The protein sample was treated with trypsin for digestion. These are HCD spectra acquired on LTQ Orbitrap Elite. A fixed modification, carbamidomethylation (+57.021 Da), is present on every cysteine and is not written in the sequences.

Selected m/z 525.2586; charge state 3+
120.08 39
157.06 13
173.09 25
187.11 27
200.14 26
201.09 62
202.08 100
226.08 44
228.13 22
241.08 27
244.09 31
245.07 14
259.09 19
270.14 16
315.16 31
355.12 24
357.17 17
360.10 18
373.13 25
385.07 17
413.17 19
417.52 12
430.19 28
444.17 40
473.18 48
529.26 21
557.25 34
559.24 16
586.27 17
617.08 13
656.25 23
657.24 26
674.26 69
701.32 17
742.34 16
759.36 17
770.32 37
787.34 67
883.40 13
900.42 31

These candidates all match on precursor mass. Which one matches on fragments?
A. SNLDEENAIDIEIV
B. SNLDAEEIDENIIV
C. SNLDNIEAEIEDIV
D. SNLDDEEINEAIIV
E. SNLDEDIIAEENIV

The answer is SNLDEDIIAEENIV, option E.

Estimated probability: 99%
Annotation:
202.08  b(2)
315.16  b(3)
430.19  b(4)
559.24  b(5)
674.26  b(6)
787.34  b(7)
900.42  b(8)
586.27  y(5)-NH3
413.17  b(4)-NH3
656.25  b(6)-H2O
657.24  b(6)-NH3
770.32  b(7)-NH3
883.40  b(8)-NH3
173.09  int(AE-CO)
200.14  int(NL-CO)
201.09  int(AE)
226.08  int(EN-H2O)
228.13  int(NL)
241.08  int(EE-H2O)
244.09  int(EN)
245.07  int(DE)
259.09  int(EE)
357.17  int(ENI)
360.10  int(DED)
373.13  int(EEN)
444.17  int(AEEN)
473.18  int(LDED)